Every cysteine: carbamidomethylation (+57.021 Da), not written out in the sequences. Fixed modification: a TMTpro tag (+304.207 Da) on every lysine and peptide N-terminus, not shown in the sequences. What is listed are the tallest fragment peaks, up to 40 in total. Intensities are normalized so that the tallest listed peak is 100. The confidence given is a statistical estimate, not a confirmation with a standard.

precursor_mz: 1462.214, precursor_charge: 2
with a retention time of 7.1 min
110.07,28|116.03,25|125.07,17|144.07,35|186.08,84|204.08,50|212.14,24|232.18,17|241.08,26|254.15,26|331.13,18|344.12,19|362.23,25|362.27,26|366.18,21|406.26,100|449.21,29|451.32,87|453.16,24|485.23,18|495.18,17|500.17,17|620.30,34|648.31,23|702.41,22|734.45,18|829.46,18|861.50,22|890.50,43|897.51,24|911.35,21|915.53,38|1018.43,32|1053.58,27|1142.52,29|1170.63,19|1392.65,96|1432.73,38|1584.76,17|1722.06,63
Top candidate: TPQASTYSYETSDLCYTAEK [probable]
Molecular formula: C115[13C]14H197N25[15N]4O45S
Intensity explained: 27%
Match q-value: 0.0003
Protein match: Microtubule-associated protein 1B (MAP1B, P46821)
Neutral mass: 2922.413 Da
Marked peaks: b1 (406.26); y1 (451.32); internal-PQAST (485.23); b4 (702.41); b6 (890.50); y5-H2O (897.51); y5 (915.53); y7-H2O (1170.63)

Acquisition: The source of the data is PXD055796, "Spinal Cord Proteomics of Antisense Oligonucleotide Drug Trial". In terms of species, the sample is from Homo sapiens. Experimental condition: run type: fraction series; material: spinal cord tissue; extract: high-pH reversed-phase peptide fraction; fraction: 62. The digest was prepared with trypsin. How were the spectra acquired? On Orbitrap Astral, using HCD.